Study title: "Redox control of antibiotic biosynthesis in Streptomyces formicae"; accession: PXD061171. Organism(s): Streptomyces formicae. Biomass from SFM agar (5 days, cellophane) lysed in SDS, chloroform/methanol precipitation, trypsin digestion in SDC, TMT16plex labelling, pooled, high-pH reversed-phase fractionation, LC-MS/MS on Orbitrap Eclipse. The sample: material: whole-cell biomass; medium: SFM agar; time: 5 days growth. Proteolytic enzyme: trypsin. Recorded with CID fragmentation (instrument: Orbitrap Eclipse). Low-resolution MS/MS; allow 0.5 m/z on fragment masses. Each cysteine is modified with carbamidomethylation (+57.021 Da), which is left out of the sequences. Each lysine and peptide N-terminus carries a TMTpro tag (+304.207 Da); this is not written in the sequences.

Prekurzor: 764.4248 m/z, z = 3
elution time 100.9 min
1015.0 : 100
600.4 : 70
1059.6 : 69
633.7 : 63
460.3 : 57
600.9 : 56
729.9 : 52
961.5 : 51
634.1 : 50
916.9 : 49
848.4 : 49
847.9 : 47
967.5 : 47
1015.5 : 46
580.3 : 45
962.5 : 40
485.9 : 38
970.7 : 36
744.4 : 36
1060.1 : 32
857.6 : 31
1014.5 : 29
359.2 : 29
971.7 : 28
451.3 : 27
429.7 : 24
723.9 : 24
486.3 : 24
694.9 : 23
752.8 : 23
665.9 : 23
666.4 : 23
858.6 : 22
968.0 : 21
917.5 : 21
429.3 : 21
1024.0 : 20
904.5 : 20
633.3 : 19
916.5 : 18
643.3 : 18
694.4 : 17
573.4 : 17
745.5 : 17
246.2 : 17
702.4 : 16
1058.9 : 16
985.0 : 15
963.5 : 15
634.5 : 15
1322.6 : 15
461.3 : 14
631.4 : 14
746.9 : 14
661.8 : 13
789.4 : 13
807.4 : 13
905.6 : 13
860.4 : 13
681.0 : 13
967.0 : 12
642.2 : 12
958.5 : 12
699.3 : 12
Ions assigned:
b9++	600.4
b18++	1059.6
y4+	460.3
y9+	961.5
b15++	916.9
b16++	967.5
y9+ isotope	962.5
b6+	970.7
b4+	744.4
b5+	857.6
y3+	359.2
b6+ isotope	971.7
b11++	694.9
b10++	665.9
b5+ isotope	858.6
y8+	904.5
y12++	633.3
y5+	573.4
b4+ isotope	745.5
y2+	246.2
y6+	702.4
y4+ isotope	461.3
b3+	631.4
y7+	789.4
y8+ isotope	905.6
b14++	860.4
Sequences that fit:
1. NVILLIGDGMGDSEITLAR (fairly high)
Mods: only the fixed ones | Mass error: -0.1 ppm | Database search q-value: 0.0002 | Protein: Alkaline phosphatase (KY5_4199c, A0A291QCJ4)